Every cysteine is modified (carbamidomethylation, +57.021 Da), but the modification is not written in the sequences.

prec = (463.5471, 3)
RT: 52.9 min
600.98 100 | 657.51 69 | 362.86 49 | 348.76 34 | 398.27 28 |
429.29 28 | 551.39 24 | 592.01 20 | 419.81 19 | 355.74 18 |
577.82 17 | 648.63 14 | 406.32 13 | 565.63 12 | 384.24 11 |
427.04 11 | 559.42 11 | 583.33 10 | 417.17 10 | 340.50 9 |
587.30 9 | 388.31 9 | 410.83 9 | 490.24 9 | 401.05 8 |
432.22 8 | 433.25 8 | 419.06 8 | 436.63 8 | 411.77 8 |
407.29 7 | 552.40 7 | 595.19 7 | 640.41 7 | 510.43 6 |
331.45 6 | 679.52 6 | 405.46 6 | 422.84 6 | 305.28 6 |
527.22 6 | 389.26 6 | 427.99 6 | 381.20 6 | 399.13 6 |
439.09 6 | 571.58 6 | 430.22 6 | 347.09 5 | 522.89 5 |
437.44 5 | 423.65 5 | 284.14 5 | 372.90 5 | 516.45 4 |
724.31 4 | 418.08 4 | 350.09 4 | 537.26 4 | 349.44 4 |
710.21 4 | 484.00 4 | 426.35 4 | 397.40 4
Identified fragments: [(600.98, "b(9)++"), (657.51, "b(10)++"), (551.39, "y(5)"), (419.81, "b(6)++"), (355.74, "b(5)++"), (565.63, "b(8)++"), (559.42, "y(9)++"), (340.50, "y(6)++"), (388.31, "y(4)"), (410.83, "b(6)-H2O++"), (401.05, "b(9)+++"), (432.22, "b(3)"), (552.40, "y(5) M+1"), (595.19, "b(4)"), (679.52, "y(6)"), (710.21, "b(5)")]
ID: DRCYDQYKAIG (99%)
Modifications: only the fixed ones
Theoretical neutral mass: 1387.6190 Da
Explained intensity: 42%
Protein match: NAD-dependent malic enzyme (mae2, P40375)
Location: 56-66
Order taken from the database: D1-R2

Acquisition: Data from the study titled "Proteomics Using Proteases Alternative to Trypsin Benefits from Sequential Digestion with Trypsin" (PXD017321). The sample comes from Schizosaccharomyces pombe OY26. The sample: strain: oy26; material: whole cell lysate; extract: in-gel digest with AspN. Digested with Asp-N. The measurements used LTQ Orbitrap Elite as the mass spectrometer and CID for fragmentation. Low-resolution MS/MS; allow 0.5 m/z on fragment masses.